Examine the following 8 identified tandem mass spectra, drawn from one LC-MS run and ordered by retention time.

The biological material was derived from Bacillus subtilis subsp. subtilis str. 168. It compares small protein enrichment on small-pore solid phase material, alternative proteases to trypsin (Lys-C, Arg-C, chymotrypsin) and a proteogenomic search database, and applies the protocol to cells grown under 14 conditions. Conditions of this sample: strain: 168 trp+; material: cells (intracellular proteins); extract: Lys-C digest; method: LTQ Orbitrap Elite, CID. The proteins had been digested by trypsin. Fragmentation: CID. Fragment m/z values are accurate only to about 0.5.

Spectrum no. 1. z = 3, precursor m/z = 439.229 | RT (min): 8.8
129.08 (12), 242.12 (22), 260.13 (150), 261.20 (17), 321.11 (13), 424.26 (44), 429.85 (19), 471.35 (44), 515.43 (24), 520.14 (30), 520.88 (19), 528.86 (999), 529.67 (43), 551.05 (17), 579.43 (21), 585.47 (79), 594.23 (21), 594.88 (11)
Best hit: NVRRDANDDLK
Estimated probability: 90%
Lower-ranked matches: none
Monoisotopic mass: 1314.6640 Da | Protein's organism: Bacillus subtilis
Peaks accounted for:
  260.13 y2
  471.35 b8²⁺
  528.86 b9²⁺
  585.47 b10²⁺
  242.12 y2-H2O

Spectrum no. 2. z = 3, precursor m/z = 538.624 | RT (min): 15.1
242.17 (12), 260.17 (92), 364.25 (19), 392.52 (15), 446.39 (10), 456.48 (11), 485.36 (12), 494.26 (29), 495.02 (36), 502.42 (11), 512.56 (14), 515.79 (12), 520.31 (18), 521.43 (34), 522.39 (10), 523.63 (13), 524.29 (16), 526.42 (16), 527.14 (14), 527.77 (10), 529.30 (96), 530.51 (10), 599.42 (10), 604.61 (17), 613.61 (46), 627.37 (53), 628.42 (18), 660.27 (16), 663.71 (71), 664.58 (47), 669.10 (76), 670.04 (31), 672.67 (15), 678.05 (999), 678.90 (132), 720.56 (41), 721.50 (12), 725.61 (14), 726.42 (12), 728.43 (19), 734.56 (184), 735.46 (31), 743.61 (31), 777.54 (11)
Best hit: LRELDRNGSPSEIK
Estimated probability: 99%
Lower-ranked matches: none
Monoisotopic mass: 1612.8533 Da | Protein's organism: Bacillus subtilis
Peaks accounted for:
  260.17 y2
  627.37 b5
  521.43 b9²⁺
  613.61 b11²⁺
  678.05 b12²⁺
  734.56 b13²⁺
  628.42 b5 13C

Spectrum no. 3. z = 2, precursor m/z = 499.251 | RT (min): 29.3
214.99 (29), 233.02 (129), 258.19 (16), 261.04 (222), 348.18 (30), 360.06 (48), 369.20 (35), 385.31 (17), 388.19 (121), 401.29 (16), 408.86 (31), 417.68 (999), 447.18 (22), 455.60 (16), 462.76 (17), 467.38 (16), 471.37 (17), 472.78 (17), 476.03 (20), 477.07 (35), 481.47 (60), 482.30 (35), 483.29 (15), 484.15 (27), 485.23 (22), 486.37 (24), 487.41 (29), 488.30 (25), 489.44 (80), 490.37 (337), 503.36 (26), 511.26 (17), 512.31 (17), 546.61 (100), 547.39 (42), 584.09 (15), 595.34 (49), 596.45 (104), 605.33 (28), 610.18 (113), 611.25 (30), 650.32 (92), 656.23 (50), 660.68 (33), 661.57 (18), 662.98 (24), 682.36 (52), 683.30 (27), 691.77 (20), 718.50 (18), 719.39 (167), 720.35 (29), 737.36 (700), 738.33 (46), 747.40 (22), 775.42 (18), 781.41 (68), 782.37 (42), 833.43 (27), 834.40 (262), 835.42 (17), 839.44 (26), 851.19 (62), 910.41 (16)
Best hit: YPSFDIQK
Estimated probability: 99%
Lower-ranked matches: none
Monoisotopic mass: 996.4916 Da | Protein's organism: Bacillus subtilis
Peaks accounted for:
  388.19 y3
  503.36 y4
  650.32 y5
  737.36 y6
  369.20 y6²⁺
  834.40 y7
  417.68 y7²⁺
  261.04 b2
  348.18 b3
  610.18 b5
  719.39 y6-H2O
  477.07 b4-H2O
  233.02 a2
  490.37 parent-H2O²⁺
  611.25 b5 13C
  738.33 y6 13C
  835.42 y7 13C

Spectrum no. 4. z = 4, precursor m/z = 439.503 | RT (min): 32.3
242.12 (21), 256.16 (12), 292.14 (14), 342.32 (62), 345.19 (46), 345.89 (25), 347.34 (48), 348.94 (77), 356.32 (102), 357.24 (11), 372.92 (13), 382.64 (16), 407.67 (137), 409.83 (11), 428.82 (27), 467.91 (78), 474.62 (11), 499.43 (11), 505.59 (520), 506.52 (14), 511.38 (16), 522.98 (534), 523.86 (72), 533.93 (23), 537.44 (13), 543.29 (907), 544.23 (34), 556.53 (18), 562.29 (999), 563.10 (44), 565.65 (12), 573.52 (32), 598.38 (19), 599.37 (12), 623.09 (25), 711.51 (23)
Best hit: AGLIRVTPEELRAMAK
Estimated probability: 99%
Lower-ranked matches: none
Monoisotopic mass: 1753.9873 Da | Protein's organism: Bacillus subtilis
Peaks accounted for:
  345.19 y6²⁺
  522.98 y9²⁺
  573.52 y10²⁺
  623.09 y11²⁺
  505.59 y13³⁺
  543.29 y14³⁺
  562.29 y15³⁺
  242.12 b3
  711.51 b7
  356.32 b7²⁺
  533.93 b10²⁺

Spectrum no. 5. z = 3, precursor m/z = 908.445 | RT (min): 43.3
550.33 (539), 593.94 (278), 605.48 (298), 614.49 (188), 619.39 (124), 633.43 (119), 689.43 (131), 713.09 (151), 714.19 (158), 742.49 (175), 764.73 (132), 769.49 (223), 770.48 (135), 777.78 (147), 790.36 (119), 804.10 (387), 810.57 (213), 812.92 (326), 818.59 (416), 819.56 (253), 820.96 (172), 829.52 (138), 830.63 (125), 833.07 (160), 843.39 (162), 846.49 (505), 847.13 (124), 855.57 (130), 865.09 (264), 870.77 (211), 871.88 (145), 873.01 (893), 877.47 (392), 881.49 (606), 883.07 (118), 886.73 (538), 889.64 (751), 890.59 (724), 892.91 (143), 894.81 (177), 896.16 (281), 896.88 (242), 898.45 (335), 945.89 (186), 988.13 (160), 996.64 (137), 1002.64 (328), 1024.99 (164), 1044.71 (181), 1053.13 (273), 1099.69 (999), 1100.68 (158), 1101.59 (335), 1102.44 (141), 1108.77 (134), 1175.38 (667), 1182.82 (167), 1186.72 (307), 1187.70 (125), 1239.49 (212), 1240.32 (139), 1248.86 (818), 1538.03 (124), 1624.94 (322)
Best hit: INFFDTTLRDGEQSPGVNLNTQEK
Estimated probability: 99%
Lower-ranked matches: none
Monoisotopic mass: 2722.3198 Da | Protein's organism: Bacillus subtilis
Peaks accounted for:
  619.39 y5
  846.49 y7
  1002.64 y9
  1099.69 y10
  550.33 y10²⁺
  1186.72 y11
  593.94 y11²⁺
  886.73 y16²⁺
  1101.59 y20²⁺
  1175.38 y21²⁺
  1248.86 y22²⁺
  833.07 y22³⁺
  1108.77 b9
  769.49 b13²⁺
  1624.94 b14
  812.92 b14²⁺
  996.64 b18²⁺
  1053.13 b19²⁺
  829.52 y7-NH3
  804.10 b14-H2O²⁺
  1100.68 y10 13C
  1187.70 y11 13C

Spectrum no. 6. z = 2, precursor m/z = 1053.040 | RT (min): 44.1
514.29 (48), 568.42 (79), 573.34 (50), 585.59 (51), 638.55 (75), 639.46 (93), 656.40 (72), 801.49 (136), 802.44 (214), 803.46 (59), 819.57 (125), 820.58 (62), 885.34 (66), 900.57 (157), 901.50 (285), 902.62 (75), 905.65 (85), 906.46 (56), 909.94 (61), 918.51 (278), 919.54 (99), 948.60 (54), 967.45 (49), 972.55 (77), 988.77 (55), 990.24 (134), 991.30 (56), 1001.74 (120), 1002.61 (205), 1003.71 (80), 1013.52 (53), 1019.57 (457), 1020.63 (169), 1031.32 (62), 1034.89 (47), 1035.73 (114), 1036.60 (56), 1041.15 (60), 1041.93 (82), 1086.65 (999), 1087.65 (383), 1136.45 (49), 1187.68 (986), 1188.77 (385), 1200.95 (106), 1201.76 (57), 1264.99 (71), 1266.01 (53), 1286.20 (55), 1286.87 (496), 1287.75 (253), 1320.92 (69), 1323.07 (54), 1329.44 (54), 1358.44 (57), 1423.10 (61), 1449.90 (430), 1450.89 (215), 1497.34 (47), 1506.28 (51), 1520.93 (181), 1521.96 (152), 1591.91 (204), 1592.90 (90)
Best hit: GGNTAIAAYVTPETADIEALK
Estimated probability: 90%
Lower-ranked matches: none
Monoisotopic mass: 2104.0688 Da | Protein's organism: Bacillus subtilis
Peaks accounted for:
  573.34 y5
  1086.65 y10
  1187.68 y11
  1286.87 y12
  1449.90 y13
  1520.93 y14
  1591.91 y15
  514.29 b6
  656.40 b8
  819.57 b9
  918.51 b10
  1019.57 b11
  972.55 y9-NH3
  568.42 b7-NH3
  639.46 b8-NH3
  801.49 b9-H2O
  802.44 b9-NH3
  900.57 b10-H2O
  901.50 b10-NH3
  1002.61 b11-NH3
  803.46 b9-NH3 13C
  820.58 b9 13C
  902.62 b10-NH3 13C
  919.54 b10 13C
  1003.71 b11-NH3 13C
  1020.63 b11 13C
  1087.65 y10 13C
  1188.77 y11 13C
  1287.75 y12 13C
  1450.89 y13 13C
  1521.96 y14 13C
  1592.90 y15 13C

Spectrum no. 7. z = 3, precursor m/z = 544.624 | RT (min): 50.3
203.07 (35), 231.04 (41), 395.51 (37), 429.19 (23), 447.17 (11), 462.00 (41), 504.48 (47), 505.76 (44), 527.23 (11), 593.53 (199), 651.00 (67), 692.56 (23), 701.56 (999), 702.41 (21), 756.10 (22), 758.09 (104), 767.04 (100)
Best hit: VMTDPIADMLTRIR
Estimated probability: 90%
Lower-ranked matches: none
Monoisotopic mass: 1630.8535 Da | Protein's organism: Bacillus subtilis
Peaks accounted for:
  395.51 y6²⁺
  593.53 y10²⁺
  651.00 y11²⁺
  701.56 y12²⁺
  767.04 y13²⁺
  231.04 b2
  447.17 b4
  692.56 y12-H2O²⁺
  758.09 y13-H2O²⁺
  429.19 b4-H2O
  203.07 a2

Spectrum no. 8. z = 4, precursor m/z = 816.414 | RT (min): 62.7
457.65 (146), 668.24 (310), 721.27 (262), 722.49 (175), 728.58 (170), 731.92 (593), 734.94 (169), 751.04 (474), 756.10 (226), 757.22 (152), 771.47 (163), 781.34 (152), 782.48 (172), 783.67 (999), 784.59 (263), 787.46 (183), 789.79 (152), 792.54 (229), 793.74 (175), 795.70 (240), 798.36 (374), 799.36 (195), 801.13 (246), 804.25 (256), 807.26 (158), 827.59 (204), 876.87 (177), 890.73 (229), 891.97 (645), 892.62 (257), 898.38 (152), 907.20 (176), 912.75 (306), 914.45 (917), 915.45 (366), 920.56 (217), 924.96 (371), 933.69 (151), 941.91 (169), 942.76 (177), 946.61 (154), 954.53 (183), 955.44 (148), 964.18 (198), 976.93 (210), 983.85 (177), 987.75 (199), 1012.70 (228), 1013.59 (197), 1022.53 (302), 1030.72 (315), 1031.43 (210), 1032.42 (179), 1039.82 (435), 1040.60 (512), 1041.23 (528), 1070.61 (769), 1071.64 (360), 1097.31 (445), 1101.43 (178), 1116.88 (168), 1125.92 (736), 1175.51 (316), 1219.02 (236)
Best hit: VVEAEAEVPLAMAEALREGNIGVMDYMNIK
Estimated probability: 90%
Lower-ranked matches: none
Monoisotopic mass: 3261.6084 Da | Protein's organism: Bacillus subtilis
Peaks accounted for:
  668.24 y5
  783.67 y6
  914.45 y7
  1070.61 y9
  976.93 y17²⁺
  1012.70 y18²⁺
  1219.02 y22²⁺
  1022.53 y28³⁺
  728.58 b7
  827.59 b8
  756.10 b15²⁺
  890.73 b17²⁺
  983.85 b19²⁺
  1040.60 b20²⁺
  1097.31 b21²⁺
  1125.92 b22²⁺
  1175.51 b23²⁺
  1116.88 b22-H2O²⁺
  912.75 y16²⁺ or y25³⁺
  784.59 y6 13C
  915.45 y7 13C
  1071.64 y9 13C